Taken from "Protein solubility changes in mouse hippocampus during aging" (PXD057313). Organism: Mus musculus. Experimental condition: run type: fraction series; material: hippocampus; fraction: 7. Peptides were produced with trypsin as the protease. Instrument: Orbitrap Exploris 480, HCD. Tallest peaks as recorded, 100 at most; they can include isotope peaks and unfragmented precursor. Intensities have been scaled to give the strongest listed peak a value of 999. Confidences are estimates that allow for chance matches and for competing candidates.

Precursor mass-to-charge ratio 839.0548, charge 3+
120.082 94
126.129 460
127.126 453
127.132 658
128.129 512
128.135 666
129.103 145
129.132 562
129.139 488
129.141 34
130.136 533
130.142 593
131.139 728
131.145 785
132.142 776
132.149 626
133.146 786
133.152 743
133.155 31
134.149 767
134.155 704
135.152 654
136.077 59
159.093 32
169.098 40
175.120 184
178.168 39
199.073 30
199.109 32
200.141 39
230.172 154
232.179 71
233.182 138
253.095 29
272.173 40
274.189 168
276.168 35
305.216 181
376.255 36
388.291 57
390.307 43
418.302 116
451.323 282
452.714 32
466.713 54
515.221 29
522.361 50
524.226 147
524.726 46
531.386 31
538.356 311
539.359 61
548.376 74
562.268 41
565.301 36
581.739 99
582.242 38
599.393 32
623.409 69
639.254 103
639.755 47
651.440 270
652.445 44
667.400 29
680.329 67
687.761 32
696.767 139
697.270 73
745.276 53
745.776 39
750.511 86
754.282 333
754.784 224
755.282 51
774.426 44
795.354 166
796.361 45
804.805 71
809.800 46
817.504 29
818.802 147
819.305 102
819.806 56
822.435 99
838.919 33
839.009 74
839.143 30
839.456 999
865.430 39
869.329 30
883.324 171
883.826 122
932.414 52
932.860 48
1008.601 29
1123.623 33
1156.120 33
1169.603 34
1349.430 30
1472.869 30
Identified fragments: 451.32 is y1, 538.36 is y2, 651.44 is y3, 750.51 is y4, 1008.60 is y6, 1123.62 is y7, 565.30 is b2, 680.33 is b3, 795.35 is b4, 932.41 is b5, 466.71 is b5++, 524.23 is b6++, 581.74 is b7++, 639.25 is b8++, 696.77 is b9++, 754.28 is b10++, 818.80 is b11++, 883.32 is b12++, 932.86 is b13++, 515.22 is b6-H2O++, 687.76 is b9-H2O++, 745.28 is b10-H2O++, 809.80 is b11-H2O++, 253.10 is internal DH, 305.22 is whole tag, 126.13 is reporter, 127.13 is reporter, 127.13 is reporter, 128.13 is reporter, 128.14 is reporter, 129.13 is reporter, 129.14 is reporter, 129.14 is reporter, 130.14 is reporter, 130.14 is reporter, 131.14 is reporter, 131.15 is reporter, 132.14 is reporter, 132.15 is reporter, 133.15 is reporter, 133.15 is reporter, 133.16 is reporter, 134.15 is reporter, 134.16 is reporter, 135.15 is reporter, 524.73 is b6++ 13C, 539.36 is y2 13C, 582.24 is b7++ 13C, 639.76 is b8++ 13C, 652.45 is y3 13C, 697.27 is b9++ 13C, 745.78 is b10-H2O++ 13C, 754.78 is b10++ 13C, 755.28 is b10++ 13C2, 796.36 is b4 13C, 819.31 is b11++ 13C, 819.81 is b11++ 13C2, 883.83 is b12++ 13C
Putative IDs:
* [TMTpro]-MEDDHDDDDDEEVISK[TMTpro] [0.99]
Theoretical neutral mass: 2514.1201 Da
Precursor error: +8.9 ppm
Intensity explained: 82%
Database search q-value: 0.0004
Protein match: General transcription factor 3C polypeptide 1 (Gtf3c1, Q8K284)
Residues: 343-358
Organism: Mus musculus